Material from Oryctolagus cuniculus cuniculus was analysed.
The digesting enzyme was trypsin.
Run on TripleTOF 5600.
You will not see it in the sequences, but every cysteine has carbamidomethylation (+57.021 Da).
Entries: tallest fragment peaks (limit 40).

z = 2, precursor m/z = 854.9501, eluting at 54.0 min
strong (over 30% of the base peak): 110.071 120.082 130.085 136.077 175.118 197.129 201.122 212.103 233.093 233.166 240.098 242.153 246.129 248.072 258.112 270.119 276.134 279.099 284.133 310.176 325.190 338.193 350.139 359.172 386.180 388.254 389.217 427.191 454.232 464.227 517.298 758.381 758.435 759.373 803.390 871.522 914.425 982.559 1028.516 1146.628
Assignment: TTSCIFQLLQEAGIK
Estimated probability: 90%
Molecular formula: C75H125N19O24S | Calculated monoisotopic mass: 1707.8866 Da | Explained intensity: 19% | Protein: Bifunctional phosphoribosylaminoimidazole carboxylase/phosphoribosylaminoimidazole succinocarboxamide synthetase (PAICS, G1T2V2) | Residues: 60-74 | Protein's organism: Oryctolagus cuniculus | Observed mass: 1707.886 Da | Order not fixed by the main ion series: T1-Q7, L9-Q10, A12-K15
Annotated peaks: 120.082 imm. F | 130.085 y1-NH3 | 388.254 y4 | 517.298 y5 | 758.435 y7 | 871.522 y8 | 982.559 y9-NH3